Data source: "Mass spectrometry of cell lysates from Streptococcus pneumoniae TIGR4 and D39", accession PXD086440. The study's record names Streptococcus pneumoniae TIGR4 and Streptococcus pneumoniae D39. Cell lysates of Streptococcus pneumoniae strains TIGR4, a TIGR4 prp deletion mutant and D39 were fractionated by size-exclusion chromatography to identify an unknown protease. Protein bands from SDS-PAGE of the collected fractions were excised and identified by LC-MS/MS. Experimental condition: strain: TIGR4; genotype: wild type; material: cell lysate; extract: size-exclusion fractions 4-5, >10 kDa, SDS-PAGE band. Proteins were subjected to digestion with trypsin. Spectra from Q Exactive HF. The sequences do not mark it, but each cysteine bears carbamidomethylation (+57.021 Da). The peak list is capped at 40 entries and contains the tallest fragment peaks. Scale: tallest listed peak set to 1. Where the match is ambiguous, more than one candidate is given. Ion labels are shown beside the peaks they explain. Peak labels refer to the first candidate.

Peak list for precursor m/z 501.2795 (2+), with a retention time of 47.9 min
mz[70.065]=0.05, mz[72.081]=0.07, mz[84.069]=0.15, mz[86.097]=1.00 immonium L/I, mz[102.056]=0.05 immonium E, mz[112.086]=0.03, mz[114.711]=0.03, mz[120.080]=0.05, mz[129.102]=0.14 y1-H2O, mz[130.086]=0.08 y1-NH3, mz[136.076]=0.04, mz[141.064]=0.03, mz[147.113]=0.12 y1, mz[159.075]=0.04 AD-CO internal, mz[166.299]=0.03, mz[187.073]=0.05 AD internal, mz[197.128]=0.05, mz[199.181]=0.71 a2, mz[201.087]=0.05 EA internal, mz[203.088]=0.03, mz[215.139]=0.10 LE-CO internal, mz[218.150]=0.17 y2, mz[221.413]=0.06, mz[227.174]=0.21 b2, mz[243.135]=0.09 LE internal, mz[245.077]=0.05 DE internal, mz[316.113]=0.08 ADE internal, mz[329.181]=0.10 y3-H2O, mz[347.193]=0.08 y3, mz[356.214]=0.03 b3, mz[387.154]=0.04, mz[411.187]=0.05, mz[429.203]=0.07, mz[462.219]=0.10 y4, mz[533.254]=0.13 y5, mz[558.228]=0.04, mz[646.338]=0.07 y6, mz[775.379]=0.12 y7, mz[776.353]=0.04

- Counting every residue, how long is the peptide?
  The peptide is 9 residues long.

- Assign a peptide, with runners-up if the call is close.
  - LLELADEAK (confident, 99%)